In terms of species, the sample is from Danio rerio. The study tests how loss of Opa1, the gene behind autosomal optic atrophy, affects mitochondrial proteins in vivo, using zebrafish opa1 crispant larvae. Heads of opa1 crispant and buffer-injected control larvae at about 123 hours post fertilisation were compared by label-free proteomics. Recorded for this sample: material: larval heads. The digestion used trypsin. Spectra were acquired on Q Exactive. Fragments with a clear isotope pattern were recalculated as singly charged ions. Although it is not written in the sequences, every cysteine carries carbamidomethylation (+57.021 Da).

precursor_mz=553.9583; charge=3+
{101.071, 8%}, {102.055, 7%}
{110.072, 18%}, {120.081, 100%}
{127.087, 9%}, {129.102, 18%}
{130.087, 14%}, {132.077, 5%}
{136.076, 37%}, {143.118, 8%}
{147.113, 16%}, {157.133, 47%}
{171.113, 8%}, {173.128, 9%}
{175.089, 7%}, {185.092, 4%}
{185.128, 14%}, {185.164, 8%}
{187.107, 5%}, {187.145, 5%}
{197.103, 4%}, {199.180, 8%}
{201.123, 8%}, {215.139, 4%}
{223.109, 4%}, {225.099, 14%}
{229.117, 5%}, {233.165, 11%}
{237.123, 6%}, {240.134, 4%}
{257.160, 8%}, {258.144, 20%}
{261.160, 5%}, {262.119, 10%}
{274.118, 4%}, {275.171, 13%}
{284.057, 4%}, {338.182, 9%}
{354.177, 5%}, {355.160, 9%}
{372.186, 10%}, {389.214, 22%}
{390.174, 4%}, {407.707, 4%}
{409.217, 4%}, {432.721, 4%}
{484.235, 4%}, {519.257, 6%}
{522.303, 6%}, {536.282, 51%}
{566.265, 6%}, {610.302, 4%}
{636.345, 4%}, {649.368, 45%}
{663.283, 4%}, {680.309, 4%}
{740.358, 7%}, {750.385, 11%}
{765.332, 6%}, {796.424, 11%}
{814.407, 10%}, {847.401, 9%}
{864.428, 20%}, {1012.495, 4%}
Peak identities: 120.081 is imm. F, 536.282 is y4, 157.133 is a2, 649.368 is y5, 389.214 is y3, 258.144 is y2-NH3, 864.428 is b8, 129.102 is y1-H2O, 110.072 is imm. H, 147.113 is y1, 130.087 is y1-NH3, 185.128 is b2, 225.099 is int. SH, 275.171 is y2, 750.385 is b7, 233.165 is int. FL-CO, 372.186 is y3-NH3, 262.119 is int. NF, 173.128 is int. IS-CO, 847.401 is b8-NH3, 338.182 is int. ISH, 201.123 is int. IS, 101.071 is imm. Q, 257.160 is y2-H2O, 519.257 is y4-NH3, 522.303 is b5, 261.160 is int. FL, 409.217 is b4, 636.345 is b6, 197.103 is int. SH-CO, 432.721 is b8^2+, 390.174 is int. FNQ
Candidate sequences: {"AISHLNNNFLFNQK": 0.99}
Formula: C75H114N22O21
Bond coverage: 11 of 13
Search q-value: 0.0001
Protein: Heterogeneous nuclear ribonucleoprotein L2 (hnrnpl2, A8KC22)
Protein positions: 365-378
Protein's organism: Danio rerio
Measured neutral mass: 1658.853 Da
Residues the ladder does not order: A1-I2, S3-H4